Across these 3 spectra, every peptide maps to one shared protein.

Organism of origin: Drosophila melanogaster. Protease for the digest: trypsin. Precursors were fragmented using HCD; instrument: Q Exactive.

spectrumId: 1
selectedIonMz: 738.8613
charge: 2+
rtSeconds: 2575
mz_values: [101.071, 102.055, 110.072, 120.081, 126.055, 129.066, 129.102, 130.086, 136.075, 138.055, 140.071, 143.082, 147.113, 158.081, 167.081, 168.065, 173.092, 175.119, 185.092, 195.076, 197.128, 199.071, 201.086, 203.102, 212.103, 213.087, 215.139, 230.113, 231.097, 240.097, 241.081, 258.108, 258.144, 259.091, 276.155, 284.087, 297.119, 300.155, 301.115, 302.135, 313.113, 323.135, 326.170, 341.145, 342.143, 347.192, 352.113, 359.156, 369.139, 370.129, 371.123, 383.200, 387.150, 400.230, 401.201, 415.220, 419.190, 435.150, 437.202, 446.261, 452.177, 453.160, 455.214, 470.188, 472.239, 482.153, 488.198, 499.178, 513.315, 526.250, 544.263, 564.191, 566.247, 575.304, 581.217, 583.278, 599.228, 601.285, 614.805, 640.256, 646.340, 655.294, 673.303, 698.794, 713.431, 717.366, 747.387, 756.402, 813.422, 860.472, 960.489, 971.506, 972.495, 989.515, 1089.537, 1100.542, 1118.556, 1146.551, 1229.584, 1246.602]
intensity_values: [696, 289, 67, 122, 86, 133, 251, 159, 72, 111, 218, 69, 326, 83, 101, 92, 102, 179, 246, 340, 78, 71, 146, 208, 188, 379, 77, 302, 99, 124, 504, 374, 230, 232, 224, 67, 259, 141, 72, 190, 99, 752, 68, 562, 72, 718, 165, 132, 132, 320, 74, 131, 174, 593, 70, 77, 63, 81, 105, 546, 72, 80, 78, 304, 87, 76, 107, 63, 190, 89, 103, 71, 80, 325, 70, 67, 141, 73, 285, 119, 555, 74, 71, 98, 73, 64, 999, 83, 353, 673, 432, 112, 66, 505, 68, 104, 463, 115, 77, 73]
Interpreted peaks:
- 147.113: y1
- 276.155: y2
- 347.192: y3
- 446.261: y4
- 575.304: y5
- 646.340: y6
- 747.387: y7
- 860.472: y8
- 989.515: y9
- 1118.556: y10
- 231.097: b2
- 359.156: b3
- 488.198: b4
- 129.102: y1-18
- 130.086: y1-17
- 258.144: y2-18
- 971.506: y9-18
- 972.495: y9-17
- 1100.542: y10-18
- 1229.584: y11-17
- 614.805: y11-18^2+
- 213.087: b2-18
- 341.145: b3-18
- 470.188: b4-18
- 599.228: b5-18
- 102.055: a1
- 203.102: a2
- 173.092: internal-TA
- 197.128: internal-LT-18
- 201.086: internal-AE
- 212.103: internal-TQ-18
- 215.139: internal-LT
- 230.113: internal-TQ
- 240.097: internal-QE-18
- 241.081: internal-EE-18
- 258.108: internal-QE
- 259.091: internal-EE
- 300.155: internal-AEV
- 302.135: internal-TAE
- 369.139: internal-QEE-18
- 387.150: internal-QEE
- 401.201: internal-TAEV
- 415.220: internal-ELTA
- 101.071: imm. Q
Top candidate: ETQEELTAEVAEK (prob. 90%)

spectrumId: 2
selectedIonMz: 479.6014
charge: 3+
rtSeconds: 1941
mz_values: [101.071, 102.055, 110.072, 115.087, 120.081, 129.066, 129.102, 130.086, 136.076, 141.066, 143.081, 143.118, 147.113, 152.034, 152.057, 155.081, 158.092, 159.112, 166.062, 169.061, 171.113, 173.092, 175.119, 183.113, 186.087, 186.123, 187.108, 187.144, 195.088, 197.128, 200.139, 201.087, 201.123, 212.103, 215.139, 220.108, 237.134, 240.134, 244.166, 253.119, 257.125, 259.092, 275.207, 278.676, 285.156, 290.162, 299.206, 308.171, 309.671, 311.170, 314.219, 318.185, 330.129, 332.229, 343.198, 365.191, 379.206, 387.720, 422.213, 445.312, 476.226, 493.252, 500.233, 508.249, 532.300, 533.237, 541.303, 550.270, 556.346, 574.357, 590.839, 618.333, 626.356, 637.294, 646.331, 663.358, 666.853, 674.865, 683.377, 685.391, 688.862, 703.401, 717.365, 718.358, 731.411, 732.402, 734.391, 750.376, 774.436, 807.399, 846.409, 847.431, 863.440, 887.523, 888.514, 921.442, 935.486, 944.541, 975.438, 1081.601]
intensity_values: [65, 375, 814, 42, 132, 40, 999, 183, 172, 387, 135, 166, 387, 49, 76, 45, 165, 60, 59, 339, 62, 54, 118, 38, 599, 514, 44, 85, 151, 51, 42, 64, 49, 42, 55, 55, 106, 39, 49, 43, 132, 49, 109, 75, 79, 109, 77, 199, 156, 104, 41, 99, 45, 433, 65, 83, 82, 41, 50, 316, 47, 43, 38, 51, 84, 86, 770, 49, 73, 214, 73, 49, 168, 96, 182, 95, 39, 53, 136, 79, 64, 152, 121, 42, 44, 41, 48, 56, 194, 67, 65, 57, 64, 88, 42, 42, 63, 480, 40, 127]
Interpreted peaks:
- 147.113: y1
- 275.207: y2
- 332.229: y3
- 445.312: y4
- 574.357: y5
- 703.401: y6
- 774.436: y7
- 387.720: y7^2+
- 887.523: y8
- 944.541: y9
- 1081.601: y10
- 541.303: y10^2+
- 590.839: y11^2+
- 626.356: y12^2+
- 683.377: y13^2+
- 186.087: b2
- 257.125: b3
- 493.252: b5
- 550.270: b6
- 663.358: b7
- 734.391: b8
- 863.440: b9
- 129.102: y1-18
- 130.086: y1-17
- 314.219: y3-18
- 556.346: y5-18
- 278.676: y5-18^2+
- 685.391: y6-18
- 343.198: y6-18^2+
- 379.206: y7-17^2+
- 532.300: y10-18^2+
- 674.865: y13-17^2+
- 169.061: b2-17
- 476.226: b5-17
- 646.331: b7-17
- 717.365: b8-17
- 846.409: b9-17
- 158.092: a2
- 143.118: internal-AV-28
- 171.113: internal-AV
- 173.092: internal-AE-28
- 186.123: internal-GK
- 195.088: internal-HG
- 201.087: internal-AE
- 237.134: internal-VH
- 259.092: internal-EE
- 285.156: internal-NAV
- 299.206: internal-IGK
- 308.171: internal-AVH
- 330.129: internal-AEE
- 365.191: internal-AVHG
- 422.213: internal-NAVH
- 102.055: imm. E
- 110.072: imm. H
Top candidate: ANAVHGLAEEIGKK (prob. 99%)

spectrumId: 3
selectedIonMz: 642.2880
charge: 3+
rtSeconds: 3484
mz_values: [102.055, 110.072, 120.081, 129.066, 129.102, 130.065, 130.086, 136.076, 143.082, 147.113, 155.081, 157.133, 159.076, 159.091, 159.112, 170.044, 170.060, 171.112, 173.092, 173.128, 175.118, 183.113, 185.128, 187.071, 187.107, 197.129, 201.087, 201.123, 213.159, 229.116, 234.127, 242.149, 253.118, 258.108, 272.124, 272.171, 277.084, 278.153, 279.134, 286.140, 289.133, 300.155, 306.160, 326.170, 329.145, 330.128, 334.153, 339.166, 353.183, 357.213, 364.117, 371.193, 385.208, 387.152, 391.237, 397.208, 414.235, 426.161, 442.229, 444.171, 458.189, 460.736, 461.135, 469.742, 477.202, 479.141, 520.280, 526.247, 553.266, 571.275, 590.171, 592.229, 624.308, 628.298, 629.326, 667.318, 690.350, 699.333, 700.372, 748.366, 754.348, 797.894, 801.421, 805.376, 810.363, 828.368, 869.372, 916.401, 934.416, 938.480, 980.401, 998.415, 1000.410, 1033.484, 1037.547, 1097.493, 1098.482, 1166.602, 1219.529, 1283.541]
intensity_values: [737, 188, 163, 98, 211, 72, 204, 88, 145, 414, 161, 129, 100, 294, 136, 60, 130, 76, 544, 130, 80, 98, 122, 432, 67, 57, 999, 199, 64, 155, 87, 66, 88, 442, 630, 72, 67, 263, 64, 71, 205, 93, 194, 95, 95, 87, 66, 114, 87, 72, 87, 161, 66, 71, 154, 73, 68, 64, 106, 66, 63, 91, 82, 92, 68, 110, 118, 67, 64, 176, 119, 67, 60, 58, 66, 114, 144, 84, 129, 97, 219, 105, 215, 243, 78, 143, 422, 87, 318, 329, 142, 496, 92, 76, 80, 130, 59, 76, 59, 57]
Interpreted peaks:
- 147.113: y1
- 278.153: y2
- 391.237: y3
- 520.280: y4
- 667.318: y5
- 754.348: y6
- 869.372: y7
- 998.415: y8
- 1097.493: y9
- 1283.541: y11
- 201.087: b2
- 272.124: b3
- 385.208: b4
- 442.229: b5
- 571.275: b6
- 699.333: b8
- 828.368: b9
- 129.102: y1-18
- 130.086: y1-17
- 690.350: y6-64
- 805.376: y7-64
- 934.416: y8-64
- 980.401: y8-18
- 1033.484: y9-64
- 553.266: b6-18
- 810.363: b9-18
- 173.092: a2
- 357.213: a4
- 414.235: a5
- 242.149: internal-ALG
- 258.108: internal-GEA
- 286.140: internal-GEV
- 300.155: internal-LGE
- 364.117: internal-SM(ox)E
- 371.193: internal-EALG
- 387.152: internal-EAGE
- 477.202: internal-SM(ox)EL
- 479.141: internal-EDSM(ox)
- 102.055: imm. E
Top candidate: AEALGEAGEVEDSM(ox)ELMK (prob. 99%)

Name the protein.
Putative RNA-binding protein Alsin2 (Alsin2, Q9VVI1).

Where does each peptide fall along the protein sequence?
ETQEELTAEVAEK (115-127), ANAVHGLAEEIGKK (128-141), AEALGEAGEVEDSMELMK (145-162).

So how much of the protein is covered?
45 of its 420 residues (11%).